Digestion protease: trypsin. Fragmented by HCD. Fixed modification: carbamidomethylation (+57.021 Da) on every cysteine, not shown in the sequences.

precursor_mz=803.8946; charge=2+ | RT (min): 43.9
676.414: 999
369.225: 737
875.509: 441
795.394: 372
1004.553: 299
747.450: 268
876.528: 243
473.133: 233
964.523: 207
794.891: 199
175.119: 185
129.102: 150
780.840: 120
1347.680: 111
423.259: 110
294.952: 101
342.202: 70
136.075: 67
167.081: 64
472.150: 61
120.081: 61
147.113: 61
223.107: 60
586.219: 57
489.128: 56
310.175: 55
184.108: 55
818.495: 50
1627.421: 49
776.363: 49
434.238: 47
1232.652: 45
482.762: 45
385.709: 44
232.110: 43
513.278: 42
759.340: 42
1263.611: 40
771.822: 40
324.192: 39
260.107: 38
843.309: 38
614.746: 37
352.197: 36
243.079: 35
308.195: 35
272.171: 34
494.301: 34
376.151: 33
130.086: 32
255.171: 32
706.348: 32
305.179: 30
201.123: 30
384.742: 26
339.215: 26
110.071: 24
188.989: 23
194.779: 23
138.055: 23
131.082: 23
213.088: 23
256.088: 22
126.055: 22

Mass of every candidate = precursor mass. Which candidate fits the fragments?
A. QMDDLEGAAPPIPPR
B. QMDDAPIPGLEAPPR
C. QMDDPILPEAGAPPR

Candidate A, QMDDLEGAAPPIPPR.

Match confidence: 0.99
Peak assignments:
175.119: y1
232.110: a2
243.079: b2-NH3
260.107: b2
272.171: y2
308.195: int PPI
352.197: y3-NH3
369.225: y3
472.150: b4-H2O
473.133: b4-NH3
586.219: b5-NH3
676.414: y6
747.450: y7
794.891: p-H2O 2+
795.394: p-H2O 2+ M+1
818.495: y8
875.509: y9
1004.553: y10
1347.680: y13